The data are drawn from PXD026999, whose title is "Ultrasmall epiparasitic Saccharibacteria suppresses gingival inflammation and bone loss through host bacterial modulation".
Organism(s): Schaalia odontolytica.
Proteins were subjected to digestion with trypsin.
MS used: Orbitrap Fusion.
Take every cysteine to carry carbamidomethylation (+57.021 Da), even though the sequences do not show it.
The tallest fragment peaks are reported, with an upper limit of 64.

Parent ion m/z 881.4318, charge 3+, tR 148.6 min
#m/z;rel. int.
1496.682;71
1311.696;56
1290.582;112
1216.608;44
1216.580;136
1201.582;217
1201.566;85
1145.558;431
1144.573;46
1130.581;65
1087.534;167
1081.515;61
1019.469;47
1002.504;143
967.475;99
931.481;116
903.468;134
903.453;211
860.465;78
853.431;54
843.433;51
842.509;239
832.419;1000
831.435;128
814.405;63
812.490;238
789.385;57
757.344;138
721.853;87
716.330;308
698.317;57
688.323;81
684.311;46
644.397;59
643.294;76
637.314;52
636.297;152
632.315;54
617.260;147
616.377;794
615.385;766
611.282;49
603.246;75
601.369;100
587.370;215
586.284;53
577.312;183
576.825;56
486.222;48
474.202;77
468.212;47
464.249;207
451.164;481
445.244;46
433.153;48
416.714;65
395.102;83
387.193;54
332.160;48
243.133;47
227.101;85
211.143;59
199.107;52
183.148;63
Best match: YAPLPDSTLENPEAGGQAPVGNGPYK
ID confidence: 90%
Elemental formula: C117H176N30O40 | Theoretical neutral mass: 2641.2660 Da | Explained intensity: 9% | Cleavages seen: 7 of 25 | Residues whose order the peaks leave open: Y1-P3, P5-E10, P12-A14, G15-A18, P19-N22, G23-K26
Fragment annotation:
b3	332.160
b4	445.244
y4	464.249
y8-NH3	814.405
y8	831.435
b10	1087.534
y12	1144.573
b11	1201.566